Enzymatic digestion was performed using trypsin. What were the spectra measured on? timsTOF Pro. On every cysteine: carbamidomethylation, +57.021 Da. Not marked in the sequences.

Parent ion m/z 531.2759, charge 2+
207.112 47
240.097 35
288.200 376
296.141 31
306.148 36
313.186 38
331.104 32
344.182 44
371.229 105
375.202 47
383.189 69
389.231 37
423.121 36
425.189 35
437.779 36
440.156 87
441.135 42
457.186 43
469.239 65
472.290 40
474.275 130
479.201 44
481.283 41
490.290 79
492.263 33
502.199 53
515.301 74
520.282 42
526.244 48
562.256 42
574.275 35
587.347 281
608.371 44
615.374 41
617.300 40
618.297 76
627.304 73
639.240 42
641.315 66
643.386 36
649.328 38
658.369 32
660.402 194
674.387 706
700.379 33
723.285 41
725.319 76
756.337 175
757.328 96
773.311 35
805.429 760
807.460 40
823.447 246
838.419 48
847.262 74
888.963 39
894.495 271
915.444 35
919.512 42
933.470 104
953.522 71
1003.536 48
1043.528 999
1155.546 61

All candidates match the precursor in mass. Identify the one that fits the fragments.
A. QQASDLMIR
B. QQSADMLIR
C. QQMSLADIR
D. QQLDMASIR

Candidate C: QQMSLADIR.

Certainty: confident
Annotated peaks: {"240.10": "b2-NH3", "288.20": "y2", "457.19": "b4-H2O", "474.28": "y4", "587.35": "y5", "641.32": "b6-H2O", "674.39": "y6", "756.34": "b7-H2O", "757.33": "b7-NH3", "805.43": "y7", "933.47": "y8"}